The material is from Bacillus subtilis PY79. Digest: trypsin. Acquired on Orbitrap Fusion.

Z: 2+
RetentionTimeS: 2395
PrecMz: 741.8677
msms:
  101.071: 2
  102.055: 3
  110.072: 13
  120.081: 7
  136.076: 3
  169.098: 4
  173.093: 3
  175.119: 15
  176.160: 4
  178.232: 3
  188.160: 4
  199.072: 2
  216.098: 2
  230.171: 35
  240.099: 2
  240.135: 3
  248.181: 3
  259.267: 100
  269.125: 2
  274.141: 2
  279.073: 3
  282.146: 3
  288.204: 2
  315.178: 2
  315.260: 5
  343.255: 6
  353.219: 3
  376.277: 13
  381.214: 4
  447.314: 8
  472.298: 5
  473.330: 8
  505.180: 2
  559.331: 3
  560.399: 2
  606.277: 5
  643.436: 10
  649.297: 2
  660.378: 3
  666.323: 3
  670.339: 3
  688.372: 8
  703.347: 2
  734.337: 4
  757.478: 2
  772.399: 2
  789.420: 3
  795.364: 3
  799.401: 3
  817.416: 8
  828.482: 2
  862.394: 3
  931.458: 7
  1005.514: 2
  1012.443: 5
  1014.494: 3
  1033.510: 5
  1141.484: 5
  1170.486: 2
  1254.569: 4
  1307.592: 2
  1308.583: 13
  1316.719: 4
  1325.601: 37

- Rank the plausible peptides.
  1) [+229.1629]-LESEENTFER (99%)

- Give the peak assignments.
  {"230.171": "whole tag", "175.119": "y1", "817.416": "b5", "688.372": "b4", "120.081": "immonium F", "931.458": "b6", "343.255": "b1", "315.260": "a1", "472.298": "b2", "666.323": "y5", "660.378": "a4", "795.364": "y6", "1014.494": "b7-H2O", "102.055": "immonium E", "559.331": "b3", "799.401": "b5-H2O", "789.420": "a5", "649.297": "y5-NH3"}

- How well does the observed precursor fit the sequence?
  Expected m/z 741.8673; deviation +0.5 ppm.

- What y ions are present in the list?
  y1, y5 and y6.

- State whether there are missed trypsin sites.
  None were missed.